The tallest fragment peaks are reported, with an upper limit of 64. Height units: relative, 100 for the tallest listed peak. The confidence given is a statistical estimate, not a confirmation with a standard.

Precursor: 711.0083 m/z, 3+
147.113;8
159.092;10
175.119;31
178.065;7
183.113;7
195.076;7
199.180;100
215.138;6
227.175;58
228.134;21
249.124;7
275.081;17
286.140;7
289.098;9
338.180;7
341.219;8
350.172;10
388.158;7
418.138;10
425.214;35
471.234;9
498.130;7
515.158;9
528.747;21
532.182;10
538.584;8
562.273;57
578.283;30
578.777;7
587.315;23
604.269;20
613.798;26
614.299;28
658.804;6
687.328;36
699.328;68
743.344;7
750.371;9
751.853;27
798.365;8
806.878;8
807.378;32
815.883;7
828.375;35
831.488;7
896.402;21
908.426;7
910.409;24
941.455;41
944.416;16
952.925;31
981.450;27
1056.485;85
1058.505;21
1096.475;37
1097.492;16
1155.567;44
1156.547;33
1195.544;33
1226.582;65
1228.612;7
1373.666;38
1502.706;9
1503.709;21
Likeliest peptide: LLNC[+57.0215]QEFAVDLEHHSYR
Match probability: 0.99
Elemental formula: C93H139N27O29S | Intensity explained: 73% | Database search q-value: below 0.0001 | Organism: Homo sapiens | Order not shown by the fragments: none
Ions assigned:
| m/z | ion |
|---|---|
| 175.119 | y1 |
| 199.180 | a2 |
| 227.175 | b2 |
| 228.134 | internal LN |
| 275.081 | internal NC[+57.0215] |
| 286.140 | internal AVD |
| 289.098 | internal C[+57.0215]Q |
| 338.180 | y2 |
| 341.219 | b3 |
| 350.172 | y5²⁺ |
| 418.138 | internal C[+57.0215]QE |
| 425.214 | y3 |
| 471.234 | y7²⁺ |
| 528.747 | y8²⁺ |
| 532.182 | internal NC[+57.0215]QE |
| 562.273 | y4 |
| 578.283 | y9²⁺ |
| 613.798 | y10²⁺ |
| 614.299 | y10²⁺+i |
| 687.328 | y11²⁺ |
| 699.328 | y5 |
| 743.344 | y12-NH3²⁺ |
| 751.853 | y12²⁺ |
| 806.878 | y13-H2O²⁺ |
| 807.378 | y13-NH3²⁺ |
| 815.883 | y13²⁺ |
| 828.375 | y6 |
| 941.455 | y7 |
| 944.416 | y15-NH3²⁺ |
| 952.925 | y15²⁺ |
| 1056.485 | y8 |
| 1058.505 | b9-NH3 |
| 1155.567 | y9 |
| 1226.582 | y10 |
| 1373.666 | y11 |
| 1502.706 | y12 |

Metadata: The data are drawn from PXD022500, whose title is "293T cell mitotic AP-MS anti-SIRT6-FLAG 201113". Species sampled: Homo sapiens. Enzyme used for proteolysis: trypsin. Fragmentation by HCD; spectra measured on Q Exactive HF.